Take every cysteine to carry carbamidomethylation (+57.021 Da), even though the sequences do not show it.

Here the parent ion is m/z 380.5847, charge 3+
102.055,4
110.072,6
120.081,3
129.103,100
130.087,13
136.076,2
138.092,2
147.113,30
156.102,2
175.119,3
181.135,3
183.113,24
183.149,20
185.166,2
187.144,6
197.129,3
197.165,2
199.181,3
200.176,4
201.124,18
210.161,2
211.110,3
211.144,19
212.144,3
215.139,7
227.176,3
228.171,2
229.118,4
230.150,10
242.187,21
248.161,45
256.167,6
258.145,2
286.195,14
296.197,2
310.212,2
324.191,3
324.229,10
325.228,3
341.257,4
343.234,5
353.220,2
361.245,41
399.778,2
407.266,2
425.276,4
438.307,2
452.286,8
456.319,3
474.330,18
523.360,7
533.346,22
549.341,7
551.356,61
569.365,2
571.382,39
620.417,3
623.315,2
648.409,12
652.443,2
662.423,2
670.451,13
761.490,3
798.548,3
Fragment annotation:
y1-H2O: 129.103
b5-H2O: 551.356
y2: 248.161
y3: 361.245
y5: 571.382
y1: 147.113
internal IK: 242.187
internal PL-CO: 183.149
internal PL: 211.144
a2: 201.124
y4: 474.330
y5++: 286.195
y6: 670.451
y1-NH3: 130.087
b6-H2O: 648.409
y2-H2O: 230.150
internal PLL: 324.229
b4-H2O: 452.286
internal LT: 215.139
internal LT-CO: 187.144
y3-H2O: 343.234
internal PLLT: 425.276
internal KV-CO: 200.176
internal VIK: 341.257
b2: 229.118
a1: 102.055
y7: 798.548
internal LL-CO: 199.181
internal LL: 227.176
b7-H2O: 761.490
y8++: 456.319
b2-H2O: 211.110
internal VP: 197.129
b3-H2O: 324.191
internal VPL: 310.212
b5: 569.365
internal IKVP: 438.307
y7++: 399.778
internal KV: 228.171
y6-H2O: 652.443
Leading candidate: EVIKVPLLTK
Conf.: confident
Other possibilities: n/a
Modified residues: none; Formula: C54H98N12O14; Error: -0.2 ppm; Share of listed intensity explained: 83%; Protein: Chemotaxis protein CheV (VC_2006, Q9KQJ2); Position in protein: 42-51; Neutral mass: 1138.732 Da; Residues the ladder does not order: E1-V2

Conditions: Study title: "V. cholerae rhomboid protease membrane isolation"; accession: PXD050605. Species sampled: Vibrio cholerae O1 biovar El Tor str. N16961. Cells lysed by French Press, membranes pelleted by ultracentrifugation, SDS-PAGE gel cut into 10 bands, in-gel trypsin digestion, nanoLC-MS/MS on Orbitrap Fusion Lumos, data-dependent acquisition. Sample details: strain: N16961; material: membrane fraction; fraction: gel band 10. The digesting enzyme was trypsin. Spectra from Orbitrap Fusion Lumos.